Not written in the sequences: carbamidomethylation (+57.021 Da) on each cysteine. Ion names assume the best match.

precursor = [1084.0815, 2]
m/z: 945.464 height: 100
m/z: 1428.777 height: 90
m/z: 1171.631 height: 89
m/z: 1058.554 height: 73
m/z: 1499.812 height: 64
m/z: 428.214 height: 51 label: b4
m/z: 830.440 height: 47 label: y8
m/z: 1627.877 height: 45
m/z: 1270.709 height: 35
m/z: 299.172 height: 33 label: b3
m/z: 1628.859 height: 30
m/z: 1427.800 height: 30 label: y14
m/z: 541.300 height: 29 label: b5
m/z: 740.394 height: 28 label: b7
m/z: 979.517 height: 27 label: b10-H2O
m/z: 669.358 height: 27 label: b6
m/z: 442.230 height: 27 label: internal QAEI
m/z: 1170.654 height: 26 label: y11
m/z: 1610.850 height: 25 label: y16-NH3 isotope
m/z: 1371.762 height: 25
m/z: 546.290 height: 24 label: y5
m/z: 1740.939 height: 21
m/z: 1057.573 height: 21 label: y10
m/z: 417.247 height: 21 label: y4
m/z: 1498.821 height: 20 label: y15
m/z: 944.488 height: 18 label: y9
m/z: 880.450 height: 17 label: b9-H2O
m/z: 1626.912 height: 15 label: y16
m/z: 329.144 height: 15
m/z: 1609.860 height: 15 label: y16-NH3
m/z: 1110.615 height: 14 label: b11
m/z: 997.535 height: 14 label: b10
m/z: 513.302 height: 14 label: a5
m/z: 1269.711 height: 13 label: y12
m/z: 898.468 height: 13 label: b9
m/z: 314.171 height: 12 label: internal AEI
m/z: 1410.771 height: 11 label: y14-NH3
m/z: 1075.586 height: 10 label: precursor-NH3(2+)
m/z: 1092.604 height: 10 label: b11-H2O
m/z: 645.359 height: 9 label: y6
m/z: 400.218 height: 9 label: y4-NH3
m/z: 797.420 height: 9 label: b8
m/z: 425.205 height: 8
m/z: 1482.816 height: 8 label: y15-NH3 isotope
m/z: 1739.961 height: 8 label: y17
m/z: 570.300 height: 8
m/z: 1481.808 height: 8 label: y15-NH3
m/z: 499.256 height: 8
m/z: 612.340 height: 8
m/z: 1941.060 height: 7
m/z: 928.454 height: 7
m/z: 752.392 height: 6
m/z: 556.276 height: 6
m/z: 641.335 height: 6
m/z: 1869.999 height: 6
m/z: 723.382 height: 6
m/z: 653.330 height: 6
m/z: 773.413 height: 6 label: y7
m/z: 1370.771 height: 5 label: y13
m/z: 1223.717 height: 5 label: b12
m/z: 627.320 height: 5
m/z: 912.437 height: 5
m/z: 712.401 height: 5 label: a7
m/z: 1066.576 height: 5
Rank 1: VQAEIQAGTVIINGQVEGNVK
Confidence: very likely
Next best: none close
Modifications: none
Error: -7.4 ppm
Intensity explained: 50%
Bonds covered: 15 of 20
Source protein: Cell shape determination protein CcmA (MXAN_7475, Q1CVJ5)
Protein's organism: Myxococcus xanthus
Measured neutral mass: 2166.148 Da
Order taken from the database: V1-A3, G18-K21

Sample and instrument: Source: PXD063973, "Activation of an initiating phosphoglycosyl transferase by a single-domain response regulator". The biological source of the sample is Myxococcus xanthus DK 1622. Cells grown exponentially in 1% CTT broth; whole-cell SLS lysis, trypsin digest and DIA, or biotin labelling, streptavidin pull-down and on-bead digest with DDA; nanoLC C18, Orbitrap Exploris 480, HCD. Sample conditions: strain: DK1622 background; material: cells. Peptides were produced with trypsin as the protease. The instrument was Orbitrap Exploris 480, and the fragmentation method was HCD.